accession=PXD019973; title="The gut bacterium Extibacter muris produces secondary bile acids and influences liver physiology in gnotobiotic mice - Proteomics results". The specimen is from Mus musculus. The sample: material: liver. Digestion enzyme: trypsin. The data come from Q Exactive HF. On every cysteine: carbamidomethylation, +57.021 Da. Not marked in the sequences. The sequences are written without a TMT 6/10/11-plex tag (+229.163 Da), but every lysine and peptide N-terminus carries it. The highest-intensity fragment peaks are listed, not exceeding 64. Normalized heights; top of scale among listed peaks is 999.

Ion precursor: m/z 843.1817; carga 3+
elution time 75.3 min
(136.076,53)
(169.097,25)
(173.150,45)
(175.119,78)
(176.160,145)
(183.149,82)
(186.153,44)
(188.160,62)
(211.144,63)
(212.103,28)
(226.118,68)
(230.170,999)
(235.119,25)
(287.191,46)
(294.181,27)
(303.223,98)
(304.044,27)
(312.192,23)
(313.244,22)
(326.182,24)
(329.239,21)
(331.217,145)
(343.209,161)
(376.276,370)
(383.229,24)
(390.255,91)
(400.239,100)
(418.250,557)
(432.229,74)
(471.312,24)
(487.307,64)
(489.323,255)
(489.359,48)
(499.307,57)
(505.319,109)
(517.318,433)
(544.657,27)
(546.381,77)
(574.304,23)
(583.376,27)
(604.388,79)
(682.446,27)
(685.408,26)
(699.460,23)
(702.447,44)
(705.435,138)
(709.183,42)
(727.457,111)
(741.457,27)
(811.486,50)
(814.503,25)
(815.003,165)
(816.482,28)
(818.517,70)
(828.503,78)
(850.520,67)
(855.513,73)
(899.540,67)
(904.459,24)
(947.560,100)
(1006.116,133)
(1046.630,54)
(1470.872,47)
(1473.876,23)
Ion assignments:
| m/z | ion |
|---|---|
| 376.276 | y1 +K |
| 505.319 | y2 +E |
| 604.388 | y3 +V |
| 705.435 | y4 +T |
| 818.517 | y5 +L |
| 947.560 | y6 +E |
| 1046.630 | y7 +V |
| 702.447 | y8^2 +K |
| 815.003 | y10^2 +PQ |
| 850.520 | y11^2 +A |
| 1006.116 | y14^2 +PLT |
| 331.217 | b1 +T |
| 418.250 | b2 +S |
| 517.318 | b3 +V |
| 727.457 | b5 +PL |
| 828.503 | b6 +T |
| 899.540 | b7 +A |
| 741.457 | b10^2 +PQK |
| 855.513 | b12^2 +VE |
| 487.307 | y2-H2O |
| 294.181 | y3-NH3^2 |
| 400.239 | b2-H2O |
| 499.307 | b3-H2O |
| 303.223 | a1 |
| 390.255 | a2 |
| 489.323 | a3 |
| 699.460 | a5 |
| 169.097 | int. AP |
| 183.149 | int. PL-CO |
| 211.144 | int. PL |
| 226.118 | int. PQ |
| 312.192 | int. PLT |
| 383.229 | int. PLTA |
| 583.376 | int. PQK |
| 682.446 | int. PQKV |
| 811.486 | int. PQKVE |
| 230.170 | tag ion |
Interpretation: TSVPLTAPQKVELTVEK
Estimated confidence: very strong
Elemental formula: C106[13C]12H202N23[15N]3O33; Monoisotopic mass: 2526.5241 Da; Bonds covered: 14 of 16; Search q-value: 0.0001; Protein: Ganglioside GM2 activator (Gm2a, Q60648); Protein positions: 72-88; Taxon: Mus musculus; Stretches of unproven order: P4-L5, P8-Q9